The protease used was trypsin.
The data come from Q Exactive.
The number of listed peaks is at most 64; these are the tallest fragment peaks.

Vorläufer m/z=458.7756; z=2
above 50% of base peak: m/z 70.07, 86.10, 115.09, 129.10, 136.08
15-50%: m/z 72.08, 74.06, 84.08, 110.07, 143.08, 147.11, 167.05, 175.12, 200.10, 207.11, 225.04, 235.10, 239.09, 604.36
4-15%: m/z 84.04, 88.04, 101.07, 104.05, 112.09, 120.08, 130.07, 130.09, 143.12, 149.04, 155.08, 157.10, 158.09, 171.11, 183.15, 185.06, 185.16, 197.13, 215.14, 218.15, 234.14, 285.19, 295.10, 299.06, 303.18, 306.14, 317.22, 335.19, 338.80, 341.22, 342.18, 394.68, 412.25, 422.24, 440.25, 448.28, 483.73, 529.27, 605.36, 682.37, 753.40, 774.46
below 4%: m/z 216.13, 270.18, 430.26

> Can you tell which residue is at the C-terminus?
K = lysine.

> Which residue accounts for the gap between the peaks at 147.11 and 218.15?
Spacing 71.04 -> alanine (A), residue mass 71.04.

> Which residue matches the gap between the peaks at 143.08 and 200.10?
A residue mass of 57.02, that of glycine (G), matches the observed gap of 57.02.

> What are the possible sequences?
AAGLTSVVAK
Confidence: almost certain

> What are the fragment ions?
147.11	y1
218.15	y2
317.22	y3
604.36	y6
143.08	b2
200.10	b3
129.10	y1-H2O
130.09	y1-NH3
115.09	a2
270.18	int. VVA
72.08	immonium V
74.06	immonium T
84.08	immonium K-NH3
86.10	immonium L/I

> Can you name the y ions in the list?
y1, y2, y3 and y6.

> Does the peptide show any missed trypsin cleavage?
The peptide contains none.